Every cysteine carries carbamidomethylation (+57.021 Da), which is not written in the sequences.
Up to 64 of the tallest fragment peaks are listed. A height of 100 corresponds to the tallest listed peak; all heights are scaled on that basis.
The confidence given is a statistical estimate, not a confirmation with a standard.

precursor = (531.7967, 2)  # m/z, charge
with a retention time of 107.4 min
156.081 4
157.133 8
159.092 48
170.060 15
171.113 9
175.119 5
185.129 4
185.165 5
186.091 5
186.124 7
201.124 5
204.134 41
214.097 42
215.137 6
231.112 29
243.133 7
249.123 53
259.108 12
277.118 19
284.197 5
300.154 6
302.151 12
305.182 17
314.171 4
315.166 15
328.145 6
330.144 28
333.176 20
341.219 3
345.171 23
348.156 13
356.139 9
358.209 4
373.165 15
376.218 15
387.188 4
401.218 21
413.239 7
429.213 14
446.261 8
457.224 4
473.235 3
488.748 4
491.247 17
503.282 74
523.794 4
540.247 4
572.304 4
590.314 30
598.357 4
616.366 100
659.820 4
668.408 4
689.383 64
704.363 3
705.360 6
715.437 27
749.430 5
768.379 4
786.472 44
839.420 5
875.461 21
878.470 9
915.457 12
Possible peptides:
1) EFAVLGLEGK (prob. 99%)
Modifications: none; Formula: C49H79N11O15; Precursor error: +2.9 ppm; Explained intensity: 51%; From protein: Small ribosomal subunit protein bS1 (rpsA, O67462); Species: Aquifex aeolicus; Neutral mass: 1061.579 Da
Explained peaks: 171.113 = internal AV | 186.124 = y(2)-H2O | 204.134 = y(2) | 215.137 = internal LE-CO | 243.133 = internal LE | 249.123 = a(2) | 259.108 = b(2)-H2O | 277.118 = b(2) | 284.197 = internal AVL | 300.154 = internal GLE | 315.166 = y(3)-H2O | 330.144 = b(3)-H2O | 333.176 = y(3) | 341.219 = internal AVLG | 348.156 = b(3) | 413.239 = internal LGLE | 429.213 = b(4)-H2O | 446.261 = y(4) | 503.282 = y(5) | 598.357 = y(6)-H2O | 616.366 = y(6) | 715.437 = y(7) | 786.472 = y(8)
Probable second peptide in the scan: WWVVDATGK (2+, m/z 531.27): 305.182 = y(3) | 373.165 = b(2) | 376.218 = y(4) | 491.247 = y(5) | 590.314 = y(6) | 689.383 = y(7) | 875.461 = y(8)

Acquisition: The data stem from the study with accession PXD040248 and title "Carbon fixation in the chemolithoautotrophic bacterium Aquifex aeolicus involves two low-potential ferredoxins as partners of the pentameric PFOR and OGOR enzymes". This one is from Aquifex aeolicus. The sample: strain: VF5; material: cells; medium: SME mineral medium with thiosulfate under H2/CO2; time: late exponential phase; extract: total protein extract (5% SDS), S-Trap digestion. Enzyme: trypsin. Fragment spectra were generated by HCD and measured on Q Exactive.